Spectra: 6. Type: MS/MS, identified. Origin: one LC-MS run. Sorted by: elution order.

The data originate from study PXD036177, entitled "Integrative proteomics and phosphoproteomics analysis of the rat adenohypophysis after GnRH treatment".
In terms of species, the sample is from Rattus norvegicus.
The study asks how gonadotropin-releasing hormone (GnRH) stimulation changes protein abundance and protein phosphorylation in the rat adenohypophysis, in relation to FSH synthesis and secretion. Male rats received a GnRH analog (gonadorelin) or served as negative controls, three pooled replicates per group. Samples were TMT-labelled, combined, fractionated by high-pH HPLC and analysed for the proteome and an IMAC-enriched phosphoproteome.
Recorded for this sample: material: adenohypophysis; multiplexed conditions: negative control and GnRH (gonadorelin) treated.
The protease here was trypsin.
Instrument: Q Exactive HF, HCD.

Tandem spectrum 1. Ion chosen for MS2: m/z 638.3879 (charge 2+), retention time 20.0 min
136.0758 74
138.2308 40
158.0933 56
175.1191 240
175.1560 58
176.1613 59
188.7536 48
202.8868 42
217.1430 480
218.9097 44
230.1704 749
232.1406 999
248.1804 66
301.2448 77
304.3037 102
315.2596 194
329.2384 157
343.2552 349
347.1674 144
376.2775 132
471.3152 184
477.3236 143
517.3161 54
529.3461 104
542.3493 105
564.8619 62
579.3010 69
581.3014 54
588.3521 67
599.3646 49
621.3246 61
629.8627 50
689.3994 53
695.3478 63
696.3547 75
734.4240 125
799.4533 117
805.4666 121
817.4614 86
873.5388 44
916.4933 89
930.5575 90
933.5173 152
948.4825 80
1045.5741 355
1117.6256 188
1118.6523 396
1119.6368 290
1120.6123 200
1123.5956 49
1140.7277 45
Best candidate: [TMT6plex]-IQAGAETK[TMT6plex]
Certainty: 99%
Mods: a TMT 6/10/11-plex tag on the N-terminus and a TMT 6/10/11-plex tag on K8
Calculated mass: 1274.7600 Da
Matched intensity: 34%
Precursor neutral mass: 1274.761 Da
Order not shown by the fragments: A5-E6
What each peak is: cleaved tag 230.1704; b1 343.2552; a1 315.2596; b2 471.3152; y7 933.5173; y2 477.3236; y1 376.2775; y5 734.4240; y6 805.4666; b6 799.4533; b3 542.3493; y7-NH3 916.4933; y3-H2O 588.3521; precursor-NH3^2 629.8627; b4 599.3646

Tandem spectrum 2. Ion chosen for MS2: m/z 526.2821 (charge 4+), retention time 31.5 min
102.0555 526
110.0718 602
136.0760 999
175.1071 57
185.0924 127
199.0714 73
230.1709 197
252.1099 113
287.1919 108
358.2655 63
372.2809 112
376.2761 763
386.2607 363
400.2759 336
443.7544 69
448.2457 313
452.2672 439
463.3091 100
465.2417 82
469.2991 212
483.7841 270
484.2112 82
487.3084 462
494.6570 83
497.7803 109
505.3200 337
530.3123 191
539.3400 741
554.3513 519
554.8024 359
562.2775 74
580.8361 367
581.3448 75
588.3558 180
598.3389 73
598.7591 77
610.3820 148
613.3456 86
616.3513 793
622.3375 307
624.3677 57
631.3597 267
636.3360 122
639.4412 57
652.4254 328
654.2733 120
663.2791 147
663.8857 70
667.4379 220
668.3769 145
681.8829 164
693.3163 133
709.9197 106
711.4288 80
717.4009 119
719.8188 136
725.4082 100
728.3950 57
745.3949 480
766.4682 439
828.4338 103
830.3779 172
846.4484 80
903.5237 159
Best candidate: [TMT6plex]-TIQAHDVGGYYYEK[TMT6plex]
Certainty: 99%
Mods: a TMT 6/10/11-plex tag on the N-terminus and a TMT 6/10/11-plex tag on K14
Calculated mass: 2101.0886 Da
Matched intensity: 37%
Precursor neutral mass: 2101.099 Da
Order not shown by the fragments: T1-D6
What each peak is: Imm-Y 136.0760; y1 376.2761; Imm-H 110.0718; Imm-E 102.0555; b3-H2O 554.3513; y2-H2O 487.3084; b9^2 554.8024; y2 505.3200; b6^2 448.2457; cleaved tag 230.1709; y3 668.3769; b10^2 636.3360; b7^2 497.7803; y1-H2O 358.2655

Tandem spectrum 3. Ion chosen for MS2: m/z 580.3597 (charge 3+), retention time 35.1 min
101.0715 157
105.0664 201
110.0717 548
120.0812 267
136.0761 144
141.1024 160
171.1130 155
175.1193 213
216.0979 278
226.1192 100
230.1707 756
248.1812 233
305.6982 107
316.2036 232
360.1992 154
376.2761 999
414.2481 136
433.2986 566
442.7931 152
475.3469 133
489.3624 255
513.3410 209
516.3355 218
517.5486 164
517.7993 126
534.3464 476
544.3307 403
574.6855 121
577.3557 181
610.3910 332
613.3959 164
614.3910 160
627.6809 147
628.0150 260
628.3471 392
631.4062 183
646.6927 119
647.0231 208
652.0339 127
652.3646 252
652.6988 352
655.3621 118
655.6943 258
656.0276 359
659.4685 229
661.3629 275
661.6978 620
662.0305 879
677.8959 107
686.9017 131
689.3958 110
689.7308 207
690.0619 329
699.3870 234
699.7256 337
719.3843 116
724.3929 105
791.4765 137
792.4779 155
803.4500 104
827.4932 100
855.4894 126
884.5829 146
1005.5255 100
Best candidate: [TMT6plex]-DRGPTVPQGLLK[TMT6plex]
Certainty: 90%
Mods: a TMT 6/10/11-plex tag on the N-terminus and a TMT 6/10/11-plex tag on K12
Calculated mass: 1738.0507 Da
Matched intensity: 22%
Precursor neutral mass: 1738.057 Da
Order not shown by the fragments: D1-V6, P7-Q8, G9-L10
What each peak is: y1 376.2761; cleaved tag 230.1707; y8-NH3^2 534.3464; y2 489.3624; y4 659.4685; Imm-Q 101.0715; y6^2 442.7931; y6 884.5829; b6 855.4894; precursor-NH3^3 574.6855; a6 827.4932

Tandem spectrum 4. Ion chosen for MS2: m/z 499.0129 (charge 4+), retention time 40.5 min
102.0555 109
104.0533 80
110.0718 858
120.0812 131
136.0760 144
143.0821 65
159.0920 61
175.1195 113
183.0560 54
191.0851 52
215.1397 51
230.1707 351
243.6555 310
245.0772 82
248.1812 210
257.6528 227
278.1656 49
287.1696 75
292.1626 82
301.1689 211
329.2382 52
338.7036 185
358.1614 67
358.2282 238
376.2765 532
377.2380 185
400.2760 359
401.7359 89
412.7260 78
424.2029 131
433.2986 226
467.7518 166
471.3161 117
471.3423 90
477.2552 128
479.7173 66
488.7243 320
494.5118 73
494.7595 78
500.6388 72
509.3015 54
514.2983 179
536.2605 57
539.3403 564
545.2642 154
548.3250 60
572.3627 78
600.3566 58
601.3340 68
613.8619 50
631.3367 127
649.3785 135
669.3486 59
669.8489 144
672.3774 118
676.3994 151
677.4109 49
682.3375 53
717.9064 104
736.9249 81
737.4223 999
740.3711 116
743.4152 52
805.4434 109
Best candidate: [TMT6plex]-FHSMDELVEHYK[TMT6plex]
Certainty: 99%
Mods: a TMT 6/10/11-plex tag on the N-terminus and a TMT 6/10/11-plex tag on K12
Calculated mass: 1992.0181 Da
Matched intensity: 54%
Precursor neutral mass: 1992.022 Da
Order not shown by the fragments: none
What each peak is: Imm-H 110.0718; y2 539.3403; y1 376.2765; cleaved tag 230.1707; b6^2 488.7243; b2^2 257.6528; b3^2 301.1689; y3^2 338.7036; b1 377.2380; b2 514.2983; b7^2 545.2642; y3 676.3994; Imm-Y 136.0760; b5^2 424.2029; Imm-F 120.0812; y8^2 631.3367; y10^2 740.3711; y4 805.4434; Imm-E 102.0555; b3-H2O^2 292.1626; DE internal 245.0772; Imm-M 104.0533; precursor-NH3^4 494.7595; precursor-H2O^4 494.5118; b3 601.3340; DEL internal 358.1614; b6-H2O^2 479.7173; b7-H2O^2 536.2605; y6^2 509.3015

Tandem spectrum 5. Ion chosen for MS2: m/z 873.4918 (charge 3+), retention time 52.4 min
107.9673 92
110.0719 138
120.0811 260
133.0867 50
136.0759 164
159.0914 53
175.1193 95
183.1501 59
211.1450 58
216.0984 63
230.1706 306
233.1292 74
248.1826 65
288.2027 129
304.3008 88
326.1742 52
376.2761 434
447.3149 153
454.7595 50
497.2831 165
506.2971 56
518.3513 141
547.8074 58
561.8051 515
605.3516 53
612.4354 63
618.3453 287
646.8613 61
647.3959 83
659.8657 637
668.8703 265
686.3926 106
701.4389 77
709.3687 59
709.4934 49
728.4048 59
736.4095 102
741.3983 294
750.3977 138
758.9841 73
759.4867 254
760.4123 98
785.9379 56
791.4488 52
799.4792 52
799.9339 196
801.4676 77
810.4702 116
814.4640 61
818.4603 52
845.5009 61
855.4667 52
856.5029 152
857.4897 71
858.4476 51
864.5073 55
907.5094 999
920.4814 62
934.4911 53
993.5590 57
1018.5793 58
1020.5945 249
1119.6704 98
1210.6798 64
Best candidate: [TMT6plex]-LVEDIGHELTYVLPYEAAK[TMT6plex]
Certainty: 99%
Mods: a TMT 6/10/11-plex tag on the N-terminus and a TMT 6/10/11-plex tag on K19
Calculated mass: 2617.4409 Da
Matched intensity: 65%
Precursor neutral mass: 2617.454 Da
Order not shown by the fragments: L1-D4, P14-Y15
What each peak is: y6 907.5094; b10-H2O^2 659.8657; b8^2 561.8051; y1 376.2761; cleaved tag 230.1706; b11-H2O^2 741.3983; b9^2 618.3453; b10^2 668.8703; y7 1020.5945; b12^2 799.9339; b7^2 497.2831; Imm-Y 136.0759; y2 447.3149; b6 856.5029; y3 518.3513; Imm-H 110.0719; b11^2 750.3977; b4 686.3926; y8 1119.6704; y4 647.3959; LP-CO internal 183.1501; LP internal 211.1450; b7 993.5590; b5 799.4792

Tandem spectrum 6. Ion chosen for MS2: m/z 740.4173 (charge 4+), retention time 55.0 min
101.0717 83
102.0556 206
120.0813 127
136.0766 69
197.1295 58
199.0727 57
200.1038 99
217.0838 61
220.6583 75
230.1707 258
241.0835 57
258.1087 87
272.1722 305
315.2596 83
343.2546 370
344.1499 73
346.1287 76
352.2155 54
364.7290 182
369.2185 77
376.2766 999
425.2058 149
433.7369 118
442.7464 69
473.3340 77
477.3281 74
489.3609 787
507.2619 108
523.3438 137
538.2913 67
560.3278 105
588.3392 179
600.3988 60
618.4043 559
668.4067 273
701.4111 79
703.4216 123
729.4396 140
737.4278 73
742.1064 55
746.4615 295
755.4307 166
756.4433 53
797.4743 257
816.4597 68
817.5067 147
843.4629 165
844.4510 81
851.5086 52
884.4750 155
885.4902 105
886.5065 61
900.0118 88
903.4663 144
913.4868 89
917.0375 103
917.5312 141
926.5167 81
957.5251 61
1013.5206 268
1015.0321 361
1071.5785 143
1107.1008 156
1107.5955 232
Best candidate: [TMT6plex]-LPPMSEELSDK[TMT6plex]IDDLAQEIK[TMT6plex]
Certainty: 99%
Mods: a TMT 6/10/11-plex tag on the N-terminus, a TMT 6/10/11-plex tag on K11 and a TMT 6/10/11-plex tag on K20
Calculated mass: 2957.6240 Da
Matched intensity: 69%
Precursor neutral mass: 2957.640 Da
Order not shown by the fragments: P2-M4, S9-K11
What each peak is: y1 376.2766; y2 489.3609; y3 618.4043; b1 343.2546; b14^2 1015.0321; y4 746.4615; b4 668.4067; b7 1013.5206; cleaved tag 230.1707; b16^2 13C 1107.5955; Imm-E 102.0556; y4-H2O^2 364.7290; b5 755.4307; b11^2 843.4629; b16^2 1107.1008; b6 884.4750; y5 817.5067; b15^2 1071.5785; y12^2 13C 917.5312; y4-NH3 729.4396; SDK[TMT6plex] internal 560.3278; y12^2 917.0375; AQ internal 200.1038; b12^2 900.0118; QE internal 258.1087; a1 315.2596; Imm-Q 101.0717; b5-H2O 737.4278; SE internal 217.0838; b13^2 957.5251; y3-H2O 600.3988; SE-H2O internal 199.0727